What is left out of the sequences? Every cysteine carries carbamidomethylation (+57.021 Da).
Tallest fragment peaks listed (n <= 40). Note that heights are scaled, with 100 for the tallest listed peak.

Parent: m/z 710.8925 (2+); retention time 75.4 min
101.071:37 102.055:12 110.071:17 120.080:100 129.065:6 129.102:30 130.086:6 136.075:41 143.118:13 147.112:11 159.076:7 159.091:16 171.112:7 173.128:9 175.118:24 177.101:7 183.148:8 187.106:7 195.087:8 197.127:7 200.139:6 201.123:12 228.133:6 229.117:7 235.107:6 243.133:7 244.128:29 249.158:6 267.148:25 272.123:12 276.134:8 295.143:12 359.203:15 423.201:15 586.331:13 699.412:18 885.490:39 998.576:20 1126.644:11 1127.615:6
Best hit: FFQIWLNLPSR, probability 99%
PTMs: none
Formula: C70H101N17O15
Monoisotopic mass: 1419.7663 Da
Cleavages seen: 7 of 10
Source protein: Pirin (PTTT1_LOCUS55333, A0A8J9TG91)
Protein's organism: Phaeodactylum tricornutum
Neutral mass: 1419.770 Da
Peaks accounted for: 101.071 is imm. Q | 120.080 is imm. F | 159.091 is imm. W | 175.118 is y1 | 200.139 is int. LN-CO | 228.133 is int. LN | 267.148 is a2 | 276.134 is int. FQ | 295.143 is b2 | 359.203 is y3 | 423.201 is b3 | 586.331 is y5 | 699.412 is y6 | 885.490 is y7 | 998.576 is y8 | 1126.644 is y9

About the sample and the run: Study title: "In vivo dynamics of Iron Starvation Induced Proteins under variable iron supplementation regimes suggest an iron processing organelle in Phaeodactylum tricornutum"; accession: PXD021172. The material is from Phaeodactylum tricornutum. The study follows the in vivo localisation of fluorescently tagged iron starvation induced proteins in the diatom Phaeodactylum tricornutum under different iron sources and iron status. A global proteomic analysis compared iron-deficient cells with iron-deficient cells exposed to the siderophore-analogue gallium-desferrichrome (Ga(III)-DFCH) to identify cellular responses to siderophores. The proteins were cleaved with trypsin. Which instrument? Q Exactive Plus.